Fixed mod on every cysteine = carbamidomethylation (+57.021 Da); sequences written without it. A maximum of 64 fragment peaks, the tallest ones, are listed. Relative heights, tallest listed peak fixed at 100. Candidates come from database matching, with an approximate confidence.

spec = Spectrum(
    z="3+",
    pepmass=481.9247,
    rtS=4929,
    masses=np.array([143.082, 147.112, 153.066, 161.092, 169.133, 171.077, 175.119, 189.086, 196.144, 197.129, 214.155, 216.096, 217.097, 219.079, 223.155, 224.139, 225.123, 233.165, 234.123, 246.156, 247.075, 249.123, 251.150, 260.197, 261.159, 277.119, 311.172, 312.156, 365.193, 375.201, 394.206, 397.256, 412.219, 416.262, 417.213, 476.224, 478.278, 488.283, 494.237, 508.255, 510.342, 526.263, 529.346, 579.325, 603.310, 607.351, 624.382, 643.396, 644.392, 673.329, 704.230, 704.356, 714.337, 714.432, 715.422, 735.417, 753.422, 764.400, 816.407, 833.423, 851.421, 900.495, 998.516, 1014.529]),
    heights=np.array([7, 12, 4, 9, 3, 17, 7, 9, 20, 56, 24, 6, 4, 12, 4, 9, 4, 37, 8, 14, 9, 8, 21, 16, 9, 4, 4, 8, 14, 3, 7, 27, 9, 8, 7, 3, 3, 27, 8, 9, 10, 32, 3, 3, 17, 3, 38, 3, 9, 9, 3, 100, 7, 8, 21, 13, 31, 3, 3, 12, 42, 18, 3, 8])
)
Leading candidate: QISTNFENIHLK
P(correct): 0.99
Modified residues: none; Precursor mass error: +0.3 ppm; Bonds covered: 8 of 11; Source protein: Uncharacterized protein (Bd2680, Q6MJT8); Position in protein: 1438-1449; Species: Bdellovibrio bacteriovorus; Order not shown by the fragments: Q1-T4
Identified fragments: 147.112: y(1) | 260.197: y(2) | 397.256: y(3) | 510.342: y(4) | 624.382: y(5) | 753.422: y(6) | 900.495: y(7) | 1014.529: y(8) | 607.351: y(5)-NH3 | 735.417: y(6)-H2O | 224.139: b(2)-H2O | 225.123: b(2)-NH3 | 311.172: b(3)-H2O | 312.156: b(3)-NH3 | 412.219: b(4)-H2O | 526.263: b(5)-H2O | 673.329: b(6)-H2O | 214.155: a(2) | 365.193: int NIH | 478.278: int NIHL | 494.237: int ENIH
Further peaks fit a co-eluting peptide: IFTDLEAR, charge 2, m/z 482.76; its peaks: 175.119: y(1) | 246.156: y(2) | 261.159: b(2) | 375.201: y(3) | 488.283: y(4) | 603.310: y(5) | 704.356: y(6) | 851.421: y(7)

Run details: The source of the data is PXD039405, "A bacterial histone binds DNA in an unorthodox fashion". Sample conditions: organism: Bdellovibrio bacteriovorus; material: cells; extract: whole cell extract; method: Q Exactive, HCD, 120 min gradient. Digestion of the proteins employed trypsin. The data were collected using HCD fragmentation.